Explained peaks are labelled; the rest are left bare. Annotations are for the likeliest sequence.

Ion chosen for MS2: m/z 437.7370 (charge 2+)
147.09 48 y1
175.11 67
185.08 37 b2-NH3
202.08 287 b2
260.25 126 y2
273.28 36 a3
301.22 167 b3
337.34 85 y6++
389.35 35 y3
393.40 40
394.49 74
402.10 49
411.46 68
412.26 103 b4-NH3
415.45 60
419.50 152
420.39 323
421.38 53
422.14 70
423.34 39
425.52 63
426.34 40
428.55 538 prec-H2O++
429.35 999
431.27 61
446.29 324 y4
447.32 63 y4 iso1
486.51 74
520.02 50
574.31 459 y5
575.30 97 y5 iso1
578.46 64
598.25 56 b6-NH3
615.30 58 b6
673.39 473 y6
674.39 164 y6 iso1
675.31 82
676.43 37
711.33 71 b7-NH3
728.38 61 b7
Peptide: SNVQGEIK
Chance of being right: 99%
PTMs: none | Share of listed intensity explained: 57% | Backbone bonds with an ion: 6 of 7 | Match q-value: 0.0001

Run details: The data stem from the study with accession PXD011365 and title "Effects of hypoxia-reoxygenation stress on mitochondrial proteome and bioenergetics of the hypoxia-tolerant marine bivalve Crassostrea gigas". The origin of the sample is Magallana gigas. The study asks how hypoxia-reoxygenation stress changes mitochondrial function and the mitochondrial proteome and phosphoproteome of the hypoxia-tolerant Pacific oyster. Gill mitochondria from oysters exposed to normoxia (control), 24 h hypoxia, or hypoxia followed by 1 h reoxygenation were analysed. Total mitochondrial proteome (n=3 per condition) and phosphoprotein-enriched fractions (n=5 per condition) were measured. Digestion: trypsin. Fragment masses are of low resolution, good to about 0.5 m/z.